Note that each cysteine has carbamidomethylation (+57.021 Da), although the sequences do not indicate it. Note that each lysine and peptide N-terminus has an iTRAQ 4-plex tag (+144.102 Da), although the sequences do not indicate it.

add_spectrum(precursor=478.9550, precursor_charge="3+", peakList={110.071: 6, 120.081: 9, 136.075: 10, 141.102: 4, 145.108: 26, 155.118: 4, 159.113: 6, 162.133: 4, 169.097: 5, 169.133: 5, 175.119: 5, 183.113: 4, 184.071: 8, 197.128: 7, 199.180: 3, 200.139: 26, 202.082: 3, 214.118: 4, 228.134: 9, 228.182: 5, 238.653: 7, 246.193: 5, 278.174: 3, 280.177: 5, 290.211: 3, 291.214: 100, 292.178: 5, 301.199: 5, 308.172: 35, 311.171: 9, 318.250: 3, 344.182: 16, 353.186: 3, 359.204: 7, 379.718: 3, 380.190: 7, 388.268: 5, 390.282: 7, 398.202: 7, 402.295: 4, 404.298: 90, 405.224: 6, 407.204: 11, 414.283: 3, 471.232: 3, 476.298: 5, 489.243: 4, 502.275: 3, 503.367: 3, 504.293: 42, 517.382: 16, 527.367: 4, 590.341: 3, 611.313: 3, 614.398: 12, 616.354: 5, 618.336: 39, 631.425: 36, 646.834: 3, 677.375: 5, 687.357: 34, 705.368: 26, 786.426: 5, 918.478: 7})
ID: YPVNSVNILK, probability 0.99
Modified residues: only the fixed ones
Elemental formula: C61[13C]6H111N15[15N]2O17
Share of listed intensity explained: 77%
Bond coverage: 9 of 9
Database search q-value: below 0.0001
Protein: T-complex protein 1 subunit alpha (Tcp1, P11983)
Position in protein: 190-199
Taxon: Mus musculus
Measured neutral mass: 1433.843 Da
Ions assigned: imm Y = 136.075, whole tag = 145.108, internal-PV-CO = 169.133, internal-NS-H2O = 184.071, internal-PV = 197.128, internal-NI-CO = 200.139, internal-NS = 202.082, internal-VN = 214.118, internal-NI = 228.134, a1 = 280.177, y1 = 291.214, b1 = 308.172, internal-PVN = 311.171, internal-PVNS = 398.202, y2 = 404.298, b2 = 405.224, a3 = 476.298, b3 = 504.293, y3 = 517.382, a4 = 590.341, internal-PVNSVN = 611.313, y4-NH3 = 614.398, b4 = 618.336, y4 = 631.425, a5 = 677.375, b5-H2O = 687.357, b5 = 705.368, b6-H2O = 786.426, b7 = 918.478

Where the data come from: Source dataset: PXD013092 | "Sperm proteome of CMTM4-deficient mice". The sample was obtained from Mus musculus. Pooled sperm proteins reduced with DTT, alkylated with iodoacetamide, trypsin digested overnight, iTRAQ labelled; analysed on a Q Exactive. Experimental condition: material: sperm; itraq mix: Cmtm4 knockout and wild type. The protease used was trypsin. The instrument was Q Exactive.